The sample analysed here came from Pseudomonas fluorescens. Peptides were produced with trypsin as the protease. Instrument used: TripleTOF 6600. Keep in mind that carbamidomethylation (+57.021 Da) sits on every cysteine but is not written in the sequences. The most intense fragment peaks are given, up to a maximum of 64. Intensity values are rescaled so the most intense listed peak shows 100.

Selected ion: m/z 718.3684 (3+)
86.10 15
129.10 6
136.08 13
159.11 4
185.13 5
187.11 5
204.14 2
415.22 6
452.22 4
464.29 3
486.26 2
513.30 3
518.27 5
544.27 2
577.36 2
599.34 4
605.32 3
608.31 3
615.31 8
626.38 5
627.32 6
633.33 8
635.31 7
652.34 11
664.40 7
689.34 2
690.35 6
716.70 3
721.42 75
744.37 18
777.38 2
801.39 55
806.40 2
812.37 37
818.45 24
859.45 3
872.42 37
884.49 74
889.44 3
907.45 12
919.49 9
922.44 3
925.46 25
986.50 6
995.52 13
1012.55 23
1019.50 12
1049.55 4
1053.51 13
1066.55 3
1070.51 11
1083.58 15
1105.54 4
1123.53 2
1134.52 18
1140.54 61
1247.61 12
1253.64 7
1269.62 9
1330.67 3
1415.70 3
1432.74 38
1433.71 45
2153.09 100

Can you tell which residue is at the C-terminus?
The residue is lysine (K).

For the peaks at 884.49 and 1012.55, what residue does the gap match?
Peak-to-peak difference 128.06; matches glutamine (Q), residue mass 128.06.

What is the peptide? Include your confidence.
LKSEFGGSTYAQYGSLFVAK (confidence 99%)

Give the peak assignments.
precursor (2153.09) | y7 (721.42) | y8 (884.49) | y9 (1012.55) | y10 (1083.58) | imm(L/I) (86.10) | imm(Y) (136.08) | y9-NH3 (995.52) | b9 (907.45) | b10 (1070.51) | b12 (1269.62) | y11-NH3^2 (615.31) | b12^2 (635.31) | y6 (664.40) | y1-H2O (129.10) | y3^2 (159.11) | b9-H2O (889.44) | b5 (605.32) | y10-NH3 (1066.55) | y4 (464.29) | y12-NH3 (1330.67) | b11-H2O (1123.53) | y5 (577.36) | b8 (806.40)